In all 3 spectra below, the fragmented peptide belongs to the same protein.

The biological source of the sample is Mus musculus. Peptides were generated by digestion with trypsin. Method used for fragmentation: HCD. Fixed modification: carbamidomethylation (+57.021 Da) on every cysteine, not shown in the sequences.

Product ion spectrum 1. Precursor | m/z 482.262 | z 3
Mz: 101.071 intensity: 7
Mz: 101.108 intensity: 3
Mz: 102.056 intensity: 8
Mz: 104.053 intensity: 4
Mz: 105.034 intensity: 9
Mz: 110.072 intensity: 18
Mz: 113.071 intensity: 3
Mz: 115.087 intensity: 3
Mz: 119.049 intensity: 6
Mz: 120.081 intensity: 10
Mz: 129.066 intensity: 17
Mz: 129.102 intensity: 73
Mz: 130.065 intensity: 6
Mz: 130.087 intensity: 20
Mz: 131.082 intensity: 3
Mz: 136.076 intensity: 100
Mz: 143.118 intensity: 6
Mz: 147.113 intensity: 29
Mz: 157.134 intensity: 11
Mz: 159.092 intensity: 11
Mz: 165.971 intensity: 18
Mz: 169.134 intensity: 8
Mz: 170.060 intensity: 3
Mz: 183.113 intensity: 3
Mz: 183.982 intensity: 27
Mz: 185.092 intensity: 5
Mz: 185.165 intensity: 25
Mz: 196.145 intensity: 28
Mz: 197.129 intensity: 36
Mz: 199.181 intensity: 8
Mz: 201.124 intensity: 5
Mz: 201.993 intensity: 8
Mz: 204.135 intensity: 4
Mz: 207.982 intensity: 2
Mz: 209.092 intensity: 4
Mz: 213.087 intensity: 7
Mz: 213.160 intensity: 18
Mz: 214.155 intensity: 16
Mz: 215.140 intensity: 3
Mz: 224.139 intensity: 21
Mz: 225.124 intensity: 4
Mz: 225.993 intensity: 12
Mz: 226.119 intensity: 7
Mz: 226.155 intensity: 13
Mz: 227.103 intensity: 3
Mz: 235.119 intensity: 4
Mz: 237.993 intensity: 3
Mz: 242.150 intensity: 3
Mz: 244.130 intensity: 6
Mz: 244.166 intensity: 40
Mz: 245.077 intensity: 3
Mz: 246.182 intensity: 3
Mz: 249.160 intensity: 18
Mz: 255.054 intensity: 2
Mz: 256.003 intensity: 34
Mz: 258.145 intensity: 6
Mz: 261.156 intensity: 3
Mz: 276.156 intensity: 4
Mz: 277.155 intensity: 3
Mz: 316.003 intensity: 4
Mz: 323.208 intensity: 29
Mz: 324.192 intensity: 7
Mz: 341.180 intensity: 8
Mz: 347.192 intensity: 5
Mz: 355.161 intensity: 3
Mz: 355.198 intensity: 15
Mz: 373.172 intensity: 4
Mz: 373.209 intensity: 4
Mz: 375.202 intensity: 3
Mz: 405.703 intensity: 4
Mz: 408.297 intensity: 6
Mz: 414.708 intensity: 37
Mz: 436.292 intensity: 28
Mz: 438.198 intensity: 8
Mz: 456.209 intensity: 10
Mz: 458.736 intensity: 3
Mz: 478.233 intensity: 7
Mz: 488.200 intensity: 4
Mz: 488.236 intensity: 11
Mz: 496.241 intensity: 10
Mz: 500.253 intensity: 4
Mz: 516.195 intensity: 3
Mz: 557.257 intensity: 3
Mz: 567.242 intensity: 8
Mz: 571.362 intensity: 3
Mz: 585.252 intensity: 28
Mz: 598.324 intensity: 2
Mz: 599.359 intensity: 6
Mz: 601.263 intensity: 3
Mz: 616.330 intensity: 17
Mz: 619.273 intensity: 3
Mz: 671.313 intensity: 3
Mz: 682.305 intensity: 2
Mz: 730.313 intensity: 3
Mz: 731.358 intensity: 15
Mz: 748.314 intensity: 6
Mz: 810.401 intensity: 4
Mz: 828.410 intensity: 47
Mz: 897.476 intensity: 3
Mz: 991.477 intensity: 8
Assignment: QIVLYPDKDEPK [0.99]
Fragment ions:
m/z 147.11: y1
m/z 244.17: y2
m/z 373.21: y3
m/z 488.24: y4
m/z 616.33: y5
m/z 731.36: y6
m/z 828.41: y7
m/z 414.71: y7 2+
m/z 991.48: y8
m/z 496.24: y8 2+
m/z 242.15: b2
m/z 129.10: y1-H2O
m/z 130.09: y1-NH3
m/z 226.16: y2-H2O
m/z 355.20: y3-H2O
m/z 598.32: y5-H2O
m/z 810.40: y7-H2O
m/z 405.70: y7-H2O 2+
m/z 224.14: b2-H2O
m/z 225.12: b2-NH3
m/z 323.21: b3-H2O
m/z 324.19: b3-NH3
m/z 436.29: b4-H2O
m/z 599.36: b5-H2O
m/z 101.07: a1
m/z 214.16: a2
m/z 185.09: int(PD-CO)
m/z 185.17: int(IV-CO)
m/z 209.09: int(EP-H2O)
m/z 213.09: int(PD)
m/z 213.16: int(IV)
m/z 227.10: int(EP)
m/z 244.13: int(DK)
m/z 245.08: int(DE)
m/z 249.16: int(LY-CO)
m/z 277.16: int(LY)
m/z 341.18: int(PDK)
m/z 355.16: int(KDE-H2O)
m/z 373.17: int(KDE)
m/z 456.21: int(PDKD)
m/z 488.20: int(DKDE)
m/z 585.25: int(PDKDE)
m/z 682.31: int(PDKDEP)
m/z 101.11: K immonium
m/z 102.06: E immonium
m/z 136.08: Y immonium

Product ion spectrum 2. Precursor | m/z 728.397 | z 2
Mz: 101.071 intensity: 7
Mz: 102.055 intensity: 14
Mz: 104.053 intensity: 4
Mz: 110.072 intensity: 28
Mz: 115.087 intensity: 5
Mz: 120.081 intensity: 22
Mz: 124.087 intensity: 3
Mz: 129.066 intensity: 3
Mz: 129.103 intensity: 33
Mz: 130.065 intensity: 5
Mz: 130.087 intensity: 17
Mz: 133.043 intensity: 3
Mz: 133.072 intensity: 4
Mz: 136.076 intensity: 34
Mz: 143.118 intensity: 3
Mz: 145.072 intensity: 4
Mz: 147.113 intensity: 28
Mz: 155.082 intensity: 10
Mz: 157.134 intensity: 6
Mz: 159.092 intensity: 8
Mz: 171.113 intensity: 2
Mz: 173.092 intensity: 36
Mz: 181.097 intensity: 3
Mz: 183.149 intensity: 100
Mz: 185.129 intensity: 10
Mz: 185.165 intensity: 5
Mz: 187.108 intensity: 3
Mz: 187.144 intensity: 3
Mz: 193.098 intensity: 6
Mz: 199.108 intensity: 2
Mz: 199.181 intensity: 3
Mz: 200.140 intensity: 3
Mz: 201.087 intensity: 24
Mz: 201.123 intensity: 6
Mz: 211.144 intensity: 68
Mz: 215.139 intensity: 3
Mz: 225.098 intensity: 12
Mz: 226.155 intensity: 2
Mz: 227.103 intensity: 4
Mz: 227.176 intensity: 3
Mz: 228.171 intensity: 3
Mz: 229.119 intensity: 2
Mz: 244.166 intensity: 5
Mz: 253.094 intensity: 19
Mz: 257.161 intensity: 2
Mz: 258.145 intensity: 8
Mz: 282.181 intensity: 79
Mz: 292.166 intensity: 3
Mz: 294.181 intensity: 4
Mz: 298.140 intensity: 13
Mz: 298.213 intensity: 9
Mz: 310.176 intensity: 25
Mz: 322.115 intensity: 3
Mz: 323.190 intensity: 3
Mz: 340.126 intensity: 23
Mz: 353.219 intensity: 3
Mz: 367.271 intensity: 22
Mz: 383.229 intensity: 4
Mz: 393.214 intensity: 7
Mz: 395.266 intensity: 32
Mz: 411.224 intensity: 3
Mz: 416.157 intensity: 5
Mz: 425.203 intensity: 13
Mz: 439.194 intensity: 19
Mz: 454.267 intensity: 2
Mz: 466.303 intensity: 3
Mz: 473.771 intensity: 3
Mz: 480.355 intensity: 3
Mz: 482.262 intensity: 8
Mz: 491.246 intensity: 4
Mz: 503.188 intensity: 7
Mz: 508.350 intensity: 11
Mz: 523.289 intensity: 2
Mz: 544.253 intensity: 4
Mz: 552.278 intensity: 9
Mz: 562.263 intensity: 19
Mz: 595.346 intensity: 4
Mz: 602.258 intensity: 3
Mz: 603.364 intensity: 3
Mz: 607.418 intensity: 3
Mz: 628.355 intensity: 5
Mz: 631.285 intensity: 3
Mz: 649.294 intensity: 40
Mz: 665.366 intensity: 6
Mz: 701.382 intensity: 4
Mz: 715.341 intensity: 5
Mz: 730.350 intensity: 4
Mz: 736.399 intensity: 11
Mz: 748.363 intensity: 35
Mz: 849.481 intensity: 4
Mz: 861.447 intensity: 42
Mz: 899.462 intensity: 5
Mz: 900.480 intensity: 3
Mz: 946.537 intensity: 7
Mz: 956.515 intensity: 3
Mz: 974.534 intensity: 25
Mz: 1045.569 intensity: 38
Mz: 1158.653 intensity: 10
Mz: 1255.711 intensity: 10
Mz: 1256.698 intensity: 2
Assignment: AEPLALIVSHDYK [0.99]
Fragment ions:
m/z 147.11: y1
m/z 310.18: y2
m/z 425.20: y3
m/z 562.26: y4
m/z 649.29: y5
m/z 748.36: y6
m/z 861.45: y7
m/z 974.53: y8
m/z 1045.57: y9
m/z 523.29: y9 2+
m/z 1158.65: y10
m/z 1255.71: y11
m/z 628.36: y11 2+
m/z 201.09: b2
m/z 298.14: b3
m/z 411.22: b4
m/z 482.26: b5
m/z 595.35: b6
m/z 129.10: y1-H2O
m/z 130.09: y1-NH3
m/z 292.17: y2-H2O
m/z 544.25: y4-H2O
m/z 631.29: y5-H2O
m/z 730.35: y6-H2O
m/z 956.52: y8-H2O
m/z 393.21: b4-H2O
m/z 173.09: a2
m/z 383.23: a4
m/z 454.27: a5
m/z 157.13: int(LA-CO)
m/z 183.15: int(PL-CO)
m/z 185.13: int(LA)
m/z 187.11: int(VS)
m/z 199.11: int(EP-CO)
m/z 199.18: int(LI-CO)
m/z 211.14: int(PL)
m/z 225.10: int(SH)
m/z 227.10: int(EP)
m/z 227.18: int(LI)
m/z 253.09: int(HD)
m/z 282.18: int(PLA)
m/z 298.21: int(LAL)
m/z 322.12: int(SHD-H2O)
m/z 340.13: int(SHD)
m/z 395.27: int(PLAL)
m/z 416.16: int(HDY)
m/z 439.19: int(VSHD)
m/z 503.19: int(SHDY)
m/z 508.35: int(PLALI)
m/z 607.42: int(PLALIV)
m/z 102.06: E immonium
m/z 110.07: H immonium
m/z 136.08: Y immonium

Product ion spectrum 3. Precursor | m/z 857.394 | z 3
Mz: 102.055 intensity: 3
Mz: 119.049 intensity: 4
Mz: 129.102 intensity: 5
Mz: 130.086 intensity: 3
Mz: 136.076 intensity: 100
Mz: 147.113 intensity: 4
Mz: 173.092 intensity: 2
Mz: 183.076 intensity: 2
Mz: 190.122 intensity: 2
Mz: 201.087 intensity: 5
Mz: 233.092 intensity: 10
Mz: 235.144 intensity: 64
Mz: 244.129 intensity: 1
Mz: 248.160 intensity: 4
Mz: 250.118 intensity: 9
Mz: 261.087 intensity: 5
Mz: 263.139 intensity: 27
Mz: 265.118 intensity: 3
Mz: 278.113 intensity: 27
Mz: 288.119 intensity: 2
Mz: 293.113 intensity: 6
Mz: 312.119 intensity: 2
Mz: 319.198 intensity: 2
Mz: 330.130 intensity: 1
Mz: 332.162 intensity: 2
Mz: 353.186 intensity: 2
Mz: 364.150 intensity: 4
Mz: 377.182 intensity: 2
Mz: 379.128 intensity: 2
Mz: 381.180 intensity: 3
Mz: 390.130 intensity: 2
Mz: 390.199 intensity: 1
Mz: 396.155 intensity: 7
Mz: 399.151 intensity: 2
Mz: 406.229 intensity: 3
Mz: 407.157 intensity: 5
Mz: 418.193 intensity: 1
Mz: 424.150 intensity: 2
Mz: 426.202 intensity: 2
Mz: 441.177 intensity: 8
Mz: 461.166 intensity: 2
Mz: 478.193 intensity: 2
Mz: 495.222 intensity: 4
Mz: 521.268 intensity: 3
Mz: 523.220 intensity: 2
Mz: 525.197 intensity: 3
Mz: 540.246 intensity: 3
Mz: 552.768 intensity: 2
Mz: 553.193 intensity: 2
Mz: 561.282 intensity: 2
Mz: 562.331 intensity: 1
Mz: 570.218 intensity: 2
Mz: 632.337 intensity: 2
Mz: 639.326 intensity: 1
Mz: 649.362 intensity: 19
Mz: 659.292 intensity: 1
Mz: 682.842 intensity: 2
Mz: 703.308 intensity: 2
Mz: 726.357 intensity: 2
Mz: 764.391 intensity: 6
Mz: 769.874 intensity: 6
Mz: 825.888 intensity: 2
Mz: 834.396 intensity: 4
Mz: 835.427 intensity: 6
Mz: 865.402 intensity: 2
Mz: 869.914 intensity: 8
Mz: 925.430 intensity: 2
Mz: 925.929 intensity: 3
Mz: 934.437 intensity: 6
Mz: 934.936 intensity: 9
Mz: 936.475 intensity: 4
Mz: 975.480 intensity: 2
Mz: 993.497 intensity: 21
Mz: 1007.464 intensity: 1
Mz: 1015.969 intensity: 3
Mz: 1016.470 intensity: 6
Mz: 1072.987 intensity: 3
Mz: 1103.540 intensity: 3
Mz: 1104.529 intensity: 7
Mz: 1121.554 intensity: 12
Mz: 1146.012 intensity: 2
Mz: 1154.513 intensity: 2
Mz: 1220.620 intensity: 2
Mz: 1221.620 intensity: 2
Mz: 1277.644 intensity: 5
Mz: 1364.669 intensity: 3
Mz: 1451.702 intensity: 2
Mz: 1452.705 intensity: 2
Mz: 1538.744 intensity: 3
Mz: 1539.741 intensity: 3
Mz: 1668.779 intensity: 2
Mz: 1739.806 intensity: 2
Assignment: YVYNYEAESSSGVQGTADSRSATK [0.99]
Fragment ions:
m/z 147.11: y1
m/z 248.16: y2
m/z 319.20: y3
m/z 406.23: y4
m/z 562.33: y5
m/z 649.36: y6
m/z 764.39: y7
m/z 835.43: y8
m/z 936.48: y9
m/z 993.50: y10
m/z 1121.55: y11
m/z 561.28: y11 2+
m/z 1220.62: y12
m/z 1277.64: y13
m/z 639.33: y13 2+
m/z 1364.67: y14
m/z 682.84: y14 2+
m/z 1451.70: y15
m/z 726.36: y15 2+
m/z 1538.74: y16
m/z 769.87: y16 2+
m/z 834.40: y17 2+
m/z 869.91: y18 2+
m/z 934.44: y19 2+
m/z 1015.97: y20 2+
m/z 1072.99: y21 2+
m/z 1154.51: y22 2+
m/z 263.14: b2
m/z 426.20: b3
m/z 540.25: b4
m/z 703.31: b5
m/z 129.10: y1-H2O
m/z 130.09: y1-NH3
m/z 632.34: y6-NH3
m/z 975.48: y10-H2O
m/z 1103.54: y11-H2O
m/z 1104.53: y11-NH3
m/z 552.77: y11-NH3 2+
m/z 825.89: y17-NH3 2+
m/z 925.43: y19-H2O 2+
m/z 925.93: y19-NH3 2+
m/z 1146.01: y22-NH3 2+
m/z 523.22: b4-NH3
m/z 235.14: a2
m/z 173.09: int(TA)
m/z 183.08: int(EA-H2O)
m/z 201.09: int(EA)
m/z 244.13: int(SGV)
m/z 250.12: int(YN-CO)
m/z 265.12: int(YE-CO)
m/z 278.11: int(YN)
m/z 288.12: int(AES)
m/z 293.11: int(YE)
m/z 312.12: int(EAE-H2O)
m/z 330.13: int(EAE)
m/z 364.15: int(YEA)
m/z 377.18: int(VYN)
m/z 407.16: int(NYE)
m/z 441.18: int(YNY)
m/z 478.19: int(NYEA)
m/z 570.22: int(YNYE)
m/z 102.06: E immonium
m/z 136.08: Y immonium
m/z 934.94: y19 2+ isotope
m/z 1016.47: y20 2+ isotope
m/z 1221.62: y12 isotope
m/z 1452.71: y15 isotope
m/z 1539.74: y16 isotope

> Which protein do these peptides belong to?
Apolipoprotein B-100 (Apob, E9Q414).